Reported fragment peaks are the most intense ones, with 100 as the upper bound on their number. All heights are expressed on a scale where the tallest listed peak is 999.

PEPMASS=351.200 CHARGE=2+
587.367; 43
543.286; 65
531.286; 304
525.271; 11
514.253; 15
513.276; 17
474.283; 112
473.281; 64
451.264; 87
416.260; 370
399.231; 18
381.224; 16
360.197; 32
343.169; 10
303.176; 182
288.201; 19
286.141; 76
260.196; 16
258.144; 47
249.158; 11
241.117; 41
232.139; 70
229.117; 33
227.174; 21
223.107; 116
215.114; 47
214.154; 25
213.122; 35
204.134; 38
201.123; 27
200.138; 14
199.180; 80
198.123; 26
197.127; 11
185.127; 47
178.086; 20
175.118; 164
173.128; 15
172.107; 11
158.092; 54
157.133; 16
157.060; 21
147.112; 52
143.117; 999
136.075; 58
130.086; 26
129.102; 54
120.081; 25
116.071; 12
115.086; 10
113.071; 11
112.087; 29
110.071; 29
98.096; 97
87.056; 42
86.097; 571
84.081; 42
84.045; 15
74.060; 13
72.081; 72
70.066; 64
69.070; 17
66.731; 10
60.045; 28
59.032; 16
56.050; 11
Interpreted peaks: y1 +R = 175.118 | y2 +G = 232.139 | y3 +A = 303.176 | y4 +I = 416.260 | b3 +ADV = 286.141 | y1-17 = 158.092 | y2-17 = 215.114 | a3 = 258.144 | imm. V = 72.081 | imm. L/I = 86.097 | imm. R-17 = 112.087
Likeliest peptide: ADVIAGR
Confidence: toss-up
Also possible: DLGLAGR, long shot
More than one peptide fits the precursor and some of the fragments.
Observed mass: 700.385 Da

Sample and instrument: The sample material stems from Mus musculus. The peptides come from proteins digested with trypsin. Data were collected with HCD fragmentation on Q Exactive Plus.